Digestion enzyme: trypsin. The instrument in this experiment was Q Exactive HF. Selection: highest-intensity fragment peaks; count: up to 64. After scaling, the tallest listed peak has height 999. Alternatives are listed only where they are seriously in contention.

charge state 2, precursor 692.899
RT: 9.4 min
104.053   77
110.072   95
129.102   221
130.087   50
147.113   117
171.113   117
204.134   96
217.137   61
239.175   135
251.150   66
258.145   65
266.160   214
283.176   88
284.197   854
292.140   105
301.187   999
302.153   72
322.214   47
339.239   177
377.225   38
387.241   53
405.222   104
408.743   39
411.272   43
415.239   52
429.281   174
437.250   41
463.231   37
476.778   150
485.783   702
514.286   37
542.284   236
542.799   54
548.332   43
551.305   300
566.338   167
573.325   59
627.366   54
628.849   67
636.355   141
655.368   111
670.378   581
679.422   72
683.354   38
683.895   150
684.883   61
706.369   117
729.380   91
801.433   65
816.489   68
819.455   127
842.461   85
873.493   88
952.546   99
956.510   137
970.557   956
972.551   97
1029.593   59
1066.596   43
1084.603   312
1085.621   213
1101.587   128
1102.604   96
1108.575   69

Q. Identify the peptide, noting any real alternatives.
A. IGIMPGHIHKPGK
How sure: firm
Other candidates: none found

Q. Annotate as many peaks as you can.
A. 104.053 M immonium, 110.072 H immonium, 129.102 y1-18, 130.087 y1-17, 147.113 y1, 171.113 b2, 204.134 y2, 251.150 int HI, 266.160 int HK, 283.176 y3-18, 284.197 b3, 292.140 int PGH, 301.187 y3, 302.153 int GIM, 387.241 a4, 405.222 int PGHI, 408.743 y7^2, 411.272 y4-18, 415.239 b4, 429.281 y4, 437.250 y8^2, 485.783 y9^2, 542.284 int PGHIH, 542.799 b10^2, 551.305 y10^2, 566.338 y5, 636.355 y12^2, 670.378 int PGHIHK, 679.422 y6, 683.895 parent-18^2, 706.369 b7, 801.433 b8-18, 816.489 y7, 819.455 b8, 873.493 y8, 956.510 b9, 970.557 y9, 1066.596 b10-18, 1084.603 b10, 1101.587 y10

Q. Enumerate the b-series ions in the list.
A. b2, b3, b4, b7, b8, b9 and b10.

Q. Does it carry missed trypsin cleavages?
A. None present.